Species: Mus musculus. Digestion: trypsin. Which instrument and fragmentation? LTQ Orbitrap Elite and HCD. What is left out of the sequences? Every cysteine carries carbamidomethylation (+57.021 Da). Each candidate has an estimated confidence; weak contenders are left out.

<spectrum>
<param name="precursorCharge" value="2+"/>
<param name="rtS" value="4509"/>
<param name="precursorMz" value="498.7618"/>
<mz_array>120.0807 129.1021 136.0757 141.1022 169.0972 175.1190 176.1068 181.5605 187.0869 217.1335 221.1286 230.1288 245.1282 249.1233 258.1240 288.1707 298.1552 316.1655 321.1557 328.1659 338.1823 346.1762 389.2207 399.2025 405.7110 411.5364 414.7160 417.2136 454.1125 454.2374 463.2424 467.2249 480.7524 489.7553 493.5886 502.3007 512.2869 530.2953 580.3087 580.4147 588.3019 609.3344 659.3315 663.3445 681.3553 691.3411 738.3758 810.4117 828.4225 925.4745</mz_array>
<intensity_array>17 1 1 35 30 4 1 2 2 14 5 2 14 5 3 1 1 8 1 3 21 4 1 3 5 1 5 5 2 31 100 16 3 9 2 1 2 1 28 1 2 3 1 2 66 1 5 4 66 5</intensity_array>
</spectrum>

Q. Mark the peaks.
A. Imm-F = 120.0807 | Imm-Y = 136.0757 | a2 = 141.1022 | b2 = 169.0972 | y1 = 175.1190 | int. PF-CO = 217.1335 | int. FT-CO = 221.1286 | int. PF = 245.1282 | int. FT = 249.1233 | a3 = 288.1707 | b3-H2O = 298.1552 | b3 = 316.1655 | y2-NH3 = 321.1557 | int. PFT-H2O = 328.1659 | y2 = 338.1823 | int. PFT = 346.1762 | a4 = 389.2207 | b4-H2O = 399.2025 | y6-H2O 2+ = 405.7110 | y6 2+ = 414.7160 | b4 = 417.2136 | y7-H2O 2+ = 454.2374 | y7 2+ = 463.2424 | y3 = 467.2249 | prec-H2O 2+ = 489.7553 | a5 = 502.3007 | b5-H2O = 512.2869 | b5 = 530.2953 | y4 = 580.3087 | int. PFTLE = 588.3019 | y5-H2O = 663.3445 | y5 = 681.3553 | y6-H2O = 810.4117 | y6 = 828.4225 | y7 = 925.4745

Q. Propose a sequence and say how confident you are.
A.
1) APFTLEYR - near certain, 99%

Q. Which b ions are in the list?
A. b2, b3, b4 and b5.

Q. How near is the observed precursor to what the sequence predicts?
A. The error is +1.4 ppm relative to the theoretical m/z of 498.7611.

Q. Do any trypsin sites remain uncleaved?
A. None were missed.

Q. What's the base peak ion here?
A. That peak, m/z 463.2424, is y7 2+: the last 7 residues (PFTLEYR), charge 2+.